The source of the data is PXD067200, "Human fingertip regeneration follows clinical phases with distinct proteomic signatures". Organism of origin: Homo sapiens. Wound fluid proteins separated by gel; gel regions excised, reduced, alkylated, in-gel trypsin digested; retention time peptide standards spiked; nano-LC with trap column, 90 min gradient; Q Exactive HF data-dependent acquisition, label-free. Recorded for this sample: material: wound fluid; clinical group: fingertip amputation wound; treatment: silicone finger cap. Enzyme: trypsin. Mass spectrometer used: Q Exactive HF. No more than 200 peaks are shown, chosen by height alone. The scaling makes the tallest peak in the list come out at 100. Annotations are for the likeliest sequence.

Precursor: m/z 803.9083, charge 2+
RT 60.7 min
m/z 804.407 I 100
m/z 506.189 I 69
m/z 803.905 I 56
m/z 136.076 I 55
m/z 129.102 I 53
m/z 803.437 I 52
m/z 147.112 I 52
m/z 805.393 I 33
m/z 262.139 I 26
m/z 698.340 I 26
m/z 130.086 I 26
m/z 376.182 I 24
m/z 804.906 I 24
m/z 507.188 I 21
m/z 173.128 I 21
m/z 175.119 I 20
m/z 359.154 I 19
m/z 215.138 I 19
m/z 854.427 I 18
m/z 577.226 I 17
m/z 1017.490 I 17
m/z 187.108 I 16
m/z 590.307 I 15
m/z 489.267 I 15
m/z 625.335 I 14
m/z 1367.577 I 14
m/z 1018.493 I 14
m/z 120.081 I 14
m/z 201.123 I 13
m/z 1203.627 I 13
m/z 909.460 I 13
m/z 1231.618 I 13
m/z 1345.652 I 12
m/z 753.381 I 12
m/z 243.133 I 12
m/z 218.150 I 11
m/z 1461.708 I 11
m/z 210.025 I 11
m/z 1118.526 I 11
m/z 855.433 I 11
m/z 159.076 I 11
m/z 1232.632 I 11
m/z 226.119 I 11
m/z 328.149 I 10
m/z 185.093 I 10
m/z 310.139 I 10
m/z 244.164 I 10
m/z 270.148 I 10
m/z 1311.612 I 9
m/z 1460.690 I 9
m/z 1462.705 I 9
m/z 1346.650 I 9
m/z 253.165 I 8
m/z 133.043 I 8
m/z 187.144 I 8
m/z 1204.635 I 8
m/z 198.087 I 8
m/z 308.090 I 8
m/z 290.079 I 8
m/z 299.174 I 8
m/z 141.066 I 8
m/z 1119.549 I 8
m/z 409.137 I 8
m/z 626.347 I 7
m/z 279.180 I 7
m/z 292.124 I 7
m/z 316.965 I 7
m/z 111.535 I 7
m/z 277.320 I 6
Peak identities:
  804.407 prec^2+ isotope
  803.905 prec^2+
  136.076 imm Y
  129.102 y1-H2O
  147.112 y1
  262.139 y2
  698.340 b6
  130.086 y1-NH3
  376.182 y3
  804.906 prec^2+ 2nd isotope
  359.154 y3-NH3
  215.138 int(TL)
  854.427 b8
  1017.490 b9
  590.307 y5
  489.267 y4
  1018.493 b9 isotope
  1203.627 a11
  909.460 y8
  1231.618 b11
  1345.652 b12
  753.381 y6
  1118.526 b10
  855.433 b8 isotope
  1232.632 b11 isotope
  1311.612 y12
  1460.690 b13
  1346.650 b12 isotope
  187.144 int(TL-CO)
  1204.635 a11 isotope
  279.180 b2-NH3
Top candidate: [+26.0157]-LRTEGDGVYTLNDK 80%; or other 20%